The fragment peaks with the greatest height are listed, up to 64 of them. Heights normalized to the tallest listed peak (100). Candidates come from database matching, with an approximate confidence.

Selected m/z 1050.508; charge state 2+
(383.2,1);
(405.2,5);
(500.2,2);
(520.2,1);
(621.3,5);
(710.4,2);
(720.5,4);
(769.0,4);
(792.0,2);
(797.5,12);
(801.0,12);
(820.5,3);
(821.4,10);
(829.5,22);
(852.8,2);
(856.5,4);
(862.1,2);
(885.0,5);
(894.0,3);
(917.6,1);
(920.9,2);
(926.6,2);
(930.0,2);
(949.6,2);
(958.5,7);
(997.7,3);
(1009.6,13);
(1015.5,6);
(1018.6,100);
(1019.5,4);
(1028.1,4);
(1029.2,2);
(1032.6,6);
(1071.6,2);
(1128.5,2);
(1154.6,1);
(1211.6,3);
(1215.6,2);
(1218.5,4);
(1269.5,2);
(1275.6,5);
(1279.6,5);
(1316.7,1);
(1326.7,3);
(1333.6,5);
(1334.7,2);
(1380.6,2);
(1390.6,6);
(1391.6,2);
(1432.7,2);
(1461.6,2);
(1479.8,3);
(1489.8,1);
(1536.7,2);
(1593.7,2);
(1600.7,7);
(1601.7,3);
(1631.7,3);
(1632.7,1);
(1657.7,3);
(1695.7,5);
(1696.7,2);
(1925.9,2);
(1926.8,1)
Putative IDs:
1) ALEEPAVDM(+15.99)LH(+57.02)TVTDMVR, probability 60%
2) (+57.02)-ALEEPAVDM(+15.99)LHTVTDMVR, probability 5%
3) ALEE(+57.02)PAVDM(+15.99)LHTVTDMVR, probability 5%
4) anything else, probability 30%
The doubt is over which residue is modified.
Assignments (first sequence): 405.2 y3, 520.2 y4, 621.3 y5, 720.5 y6, 797.5 a8, 820.5 y14-H2O^2, 821.4 y7, 829.5 y14^2, 885.0 y15-H2O^2, 894.0 y15^2, 949.6 y16-H2O^2, 958.5 y16^2, 1015.5 y8, 1128.5 y9, 1275.6 y10, 1279.6 b11, 1380.6 b12, 1390.6 y11, 1391.6 y11 13C, 1479.8 b13, 1657.7 y14, 1695.7 b15, 1696.7 b15 13C, 1925.9 b17, 1926.8 b17 13C

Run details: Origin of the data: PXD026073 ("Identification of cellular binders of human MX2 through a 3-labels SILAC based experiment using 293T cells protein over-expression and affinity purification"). This one is from Homo sapiens. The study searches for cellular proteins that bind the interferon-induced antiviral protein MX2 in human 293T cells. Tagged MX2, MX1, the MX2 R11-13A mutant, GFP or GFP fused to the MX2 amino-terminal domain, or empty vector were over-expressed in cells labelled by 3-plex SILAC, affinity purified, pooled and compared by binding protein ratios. Sample details: strain: 293T; material: cell lysate; extract: streptavidin affinity purification. Proteins were subjected to digestion with trypsin. Which instrument? LTQ Orbitrap Velos. Fragment m/z values are accurate only to about 0.5.